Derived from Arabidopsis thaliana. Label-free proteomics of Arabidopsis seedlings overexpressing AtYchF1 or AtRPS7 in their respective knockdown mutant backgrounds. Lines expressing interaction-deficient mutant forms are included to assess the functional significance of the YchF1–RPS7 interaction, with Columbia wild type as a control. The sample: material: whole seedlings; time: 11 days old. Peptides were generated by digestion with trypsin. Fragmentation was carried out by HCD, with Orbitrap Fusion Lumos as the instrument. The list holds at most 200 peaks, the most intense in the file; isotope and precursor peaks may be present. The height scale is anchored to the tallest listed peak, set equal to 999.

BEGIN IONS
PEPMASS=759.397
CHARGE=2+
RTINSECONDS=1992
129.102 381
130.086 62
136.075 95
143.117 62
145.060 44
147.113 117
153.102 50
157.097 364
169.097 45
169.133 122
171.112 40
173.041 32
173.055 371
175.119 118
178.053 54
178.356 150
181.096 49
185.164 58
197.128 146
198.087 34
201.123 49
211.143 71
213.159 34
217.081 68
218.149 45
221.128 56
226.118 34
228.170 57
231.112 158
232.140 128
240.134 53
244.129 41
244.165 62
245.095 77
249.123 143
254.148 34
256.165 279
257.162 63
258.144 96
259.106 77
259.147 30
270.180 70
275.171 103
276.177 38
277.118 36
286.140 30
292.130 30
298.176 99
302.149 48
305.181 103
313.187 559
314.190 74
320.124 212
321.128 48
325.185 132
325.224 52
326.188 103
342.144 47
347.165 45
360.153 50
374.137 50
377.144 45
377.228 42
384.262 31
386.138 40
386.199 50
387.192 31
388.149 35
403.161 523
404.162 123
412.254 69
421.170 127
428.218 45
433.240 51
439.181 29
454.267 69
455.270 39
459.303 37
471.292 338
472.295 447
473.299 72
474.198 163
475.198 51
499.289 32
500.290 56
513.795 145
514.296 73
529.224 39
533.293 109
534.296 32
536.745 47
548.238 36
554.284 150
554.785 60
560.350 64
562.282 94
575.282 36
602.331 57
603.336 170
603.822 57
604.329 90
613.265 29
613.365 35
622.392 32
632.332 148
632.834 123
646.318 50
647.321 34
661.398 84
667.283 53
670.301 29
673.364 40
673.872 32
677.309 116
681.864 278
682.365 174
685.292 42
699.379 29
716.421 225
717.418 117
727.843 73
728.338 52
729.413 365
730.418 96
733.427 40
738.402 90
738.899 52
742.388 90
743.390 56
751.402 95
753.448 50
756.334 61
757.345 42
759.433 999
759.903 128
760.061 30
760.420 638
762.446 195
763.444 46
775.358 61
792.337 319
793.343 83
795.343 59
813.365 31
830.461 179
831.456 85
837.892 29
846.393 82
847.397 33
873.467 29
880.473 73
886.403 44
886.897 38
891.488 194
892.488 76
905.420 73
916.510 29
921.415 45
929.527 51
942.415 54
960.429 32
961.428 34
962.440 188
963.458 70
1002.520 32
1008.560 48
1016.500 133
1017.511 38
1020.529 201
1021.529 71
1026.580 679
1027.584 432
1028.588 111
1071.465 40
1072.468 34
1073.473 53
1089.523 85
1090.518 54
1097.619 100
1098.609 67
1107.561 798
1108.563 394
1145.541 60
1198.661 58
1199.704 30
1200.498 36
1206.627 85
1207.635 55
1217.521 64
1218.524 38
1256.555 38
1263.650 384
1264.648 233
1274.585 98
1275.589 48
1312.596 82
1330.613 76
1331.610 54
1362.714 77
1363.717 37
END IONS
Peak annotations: 147.113: y1; 533.293: y4; 729.413: y6; 830.461: y7; 929.527: y8; 1026.580: y9; 513.795: y9^2; 1097.619: y10; 1198.661: y11; 673.364: y12^2; 173.055: b1; 320.124: b2; 421.170: b3; 129.102: y1-H2O; 130.086: y1-NH3; 258.144: y2-H2O; 403.161: b3-H2O; 474.198: b4-H2O; 145.060: a1; 292.130: a2; 298.176: int. PVT; 325.224: int. PVK; 454.267: int. PVKE; 622.392: int. PVTPVK; 259.147: y2-H2O 13C; 321.128: b2 13C; 404.162: b3-H2O 13C; 455.270: int. PVKE 13C; 475.198: b4-H2O 13C; 514.296: y9^2 13C; 534.296: y4 13C; 673.872: y12^2 13C; 730.418: y6 13C; 831.456: y7 13C; 1027.584: y9 13C; 1028.588: y9 13C2
Sequence: [+43.0058]-EFTAPVTPVKEEK
Match probability: 0.90
Modified residues: carbamylation on the N-terminus | Chemical formula: C68H108N16O23 | Bond coverage: 9 of 12 | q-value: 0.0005 | Order not fixed by the main ion series: P8-V9, K10-E12